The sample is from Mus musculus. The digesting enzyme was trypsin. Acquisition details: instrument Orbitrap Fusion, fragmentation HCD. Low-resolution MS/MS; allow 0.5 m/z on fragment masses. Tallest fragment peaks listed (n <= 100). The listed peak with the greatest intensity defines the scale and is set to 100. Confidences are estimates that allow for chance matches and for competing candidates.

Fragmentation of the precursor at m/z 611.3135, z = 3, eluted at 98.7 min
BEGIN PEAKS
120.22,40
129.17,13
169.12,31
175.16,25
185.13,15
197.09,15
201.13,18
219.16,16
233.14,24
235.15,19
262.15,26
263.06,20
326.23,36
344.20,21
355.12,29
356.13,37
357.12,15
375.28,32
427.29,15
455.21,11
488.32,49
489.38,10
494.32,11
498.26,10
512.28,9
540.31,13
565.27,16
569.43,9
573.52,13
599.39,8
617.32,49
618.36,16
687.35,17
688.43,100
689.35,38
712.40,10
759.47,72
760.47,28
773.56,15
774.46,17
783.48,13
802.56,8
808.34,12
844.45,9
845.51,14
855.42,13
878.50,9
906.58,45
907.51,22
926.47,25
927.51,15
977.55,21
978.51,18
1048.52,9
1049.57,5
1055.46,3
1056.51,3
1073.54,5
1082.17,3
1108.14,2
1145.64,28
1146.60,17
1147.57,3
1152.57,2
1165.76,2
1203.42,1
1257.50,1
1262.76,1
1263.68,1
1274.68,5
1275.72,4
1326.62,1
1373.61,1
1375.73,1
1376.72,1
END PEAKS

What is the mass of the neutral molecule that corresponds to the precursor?
1830.919 Da [(m/z − 1.00728) × 3].

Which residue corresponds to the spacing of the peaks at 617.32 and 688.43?
Spacing 71.11 -> alanine (A), residue mass 71.04.

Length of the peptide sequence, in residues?
17 residues long.

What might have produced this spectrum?
#1 EMTPVEPAAFAAELISR (very high)

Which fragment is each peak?
imm(F) (120.22) | y1 (175.16) | a2 (233.14) | y2 (262.15) | b3-18 or b6^2 (344.20) | y3 (375.28) | y4 (488.32) | b5-18 (540.31) | y11^2 (573.52) | y5 (617.32) | y5 iso1 (618.36) | b6 or y13^2 (687.35) | y6 (688.43) | y6 iso1 (689.35) | y7 (759.47) | y7 iso1 (760.47) | b8 (855.42) | y8 (906.58) | y8 iso1 (907.51) | b9 (926.47) | b9 iso1 (927.51) | y9 (977.55) | y10 (1048.52) | y10 iso1 (1049.57) | b10-18 (1055.46) | b10 (1073.54) | y11 (1145.64) | y11 iso1 (1146.60) | y12 (1274.68) | y12 iso1 (1275.72)